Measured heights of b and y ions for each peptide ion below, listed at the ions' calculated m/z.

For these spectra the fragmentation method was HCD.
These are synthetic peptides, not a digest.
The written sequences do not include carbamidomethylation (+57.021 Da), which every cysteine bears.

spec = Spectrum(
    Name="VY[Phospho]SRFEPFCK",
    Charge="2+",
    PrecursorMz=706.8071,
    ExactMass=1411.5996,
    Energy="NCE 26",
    masses=[147.11, 307.14, 343.11, 454.21, 480.20, 535.76, 551.26, 553.74, 586.24, 633.75, 657.27, 680.31, 862.35, 959.40, 1070.51, 1106.47, 1266.50],
    heights=[28, 48, 13, 8, 3, 10, 83, 8, 8, 14, 19, 7, 100, 6, 12, 61, 20],
    annotation=["y1", "y2", "b2", "y3", "b7++", "y8++", "y4", "b8++", "b4", "b9++", "y9++", "y5", "b6", "b7", "y8", "b8", "b9"]
)

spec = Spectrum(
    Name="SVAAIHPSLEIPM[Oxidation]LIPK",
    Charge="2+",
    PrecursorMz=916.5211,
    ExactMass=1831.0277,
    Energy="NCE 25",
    masses=[147.11, 187.11, 244.17, 258.14, 329.18, 357.25, 442.27, 470.33, 579.32, 608.34, 627.36, 676.38, 681.86, 695.89, 714.42, 738.40, 752.43, 787.95, 794.94, 823.47, 827.51, 876.49, 956.55, 1005.54, 1118.62, 1156.66, 1253.72, 1362.71, 1390.78, 1475.79, 1503.86, 1588.88],
    heights=[5, 2, 96, 5, 25, 7, 16, 3, 84, 2, 4, 3, 32, 48, 16, 29, 9, 8, 16, 13, 6, 4, 4, 8, 57, 5, 100, 5, 26, 7, 3, 62],
    annotation=["y1", "b2", "y2", "b3", "b4", "y3", "b5", "y4", "b6", "b12++", "y11++", "b7", "b13++", "y12++", "y6", "b14++", "y13++", "y14++", "b15++", "y15++", "y7", "b9", "y8", "b10", "b11", "y10", "y11", "b13", "y12", "b14", "y13", "b15"]
)

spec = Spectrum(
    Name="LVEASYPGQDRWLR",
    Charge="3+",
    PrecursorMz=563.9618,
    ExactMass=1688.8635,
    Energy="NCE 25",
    masses=[213.16, 342.20, 514.28, 595.81, 639.32, 674.84, 739.36, 788.90],
    heights=[13, 3, 10, 4, 13, 22, 100, 7],
    annotation=["b2", "b3", "y8++", "y9++", "y10++", "y11++", "y12++", "y13++"]
)

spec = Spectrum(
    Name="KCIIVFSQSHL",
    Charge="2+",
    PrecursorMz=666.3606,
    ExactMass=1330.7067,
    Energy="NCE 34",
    masses=[132.10, 269.16, 289.13, 356.19, 402.22, 484.25, 515.30, 571.28, 600.81, 614.37, 718.35, 761.44, 817.42, 848.47, 930.50, 976.53, 1043.59, 1063.56, 1203.62],
    heights=[5, 100, 26, 26, 17, 6, 9, 22, 3, 9, 27, 4, 27, 1, 19, 1, 12, 4, 12],
    annotation=["y1", "y2", "b2", "y3", "b3", "y4", "b4", "y5", "b10++", "b5", "y6", "b6", "y7", "b7", "y8", "b8", "y9", "b9", "y10"]
)

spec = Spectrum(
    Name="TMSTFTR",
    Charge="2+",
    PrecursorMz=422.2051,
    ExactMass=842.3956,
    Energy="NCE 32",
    masses=[175.12, 233.10, 276.17, 423.24, 524.28, 611.31, 742.36],
    heights=[11, 7, 4, 9, 12, 100, 7],
    annotation=["y1", "b2", "y2", "y3", "y4", "y5", "y6"]
)

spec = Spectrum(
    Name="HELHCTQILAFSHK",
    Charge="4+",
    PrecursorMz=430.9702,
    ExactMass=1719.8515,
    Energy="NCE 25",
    masses=[147.11, 259.13, 259.64, 267.11, 284.17, 295.16, 302.80, 339.14, 351.70, 371.20, 389.67, 453.70, 510.24, 517.25, 518.27, 566.78, 589.31, 602.30, 602.81, 702.39, 778.33, 906.39],
    heights=[2, 1, 4, 1, 6, 4, 2, 2, 2, 10, 5, 100, 56, 2, 22, 9, 55, 3, 3, 9, 2, 6],
    annotation=["y1", "b4++", "y4++", "b2", "y2", "y5++", "b7+++", "b5++", "y6++", "y3", "b6++", "b7++", "b8++", "b4", "y4", "b9++", "y5", "b10++", "y10++", "y6", "b6", "b7"]
)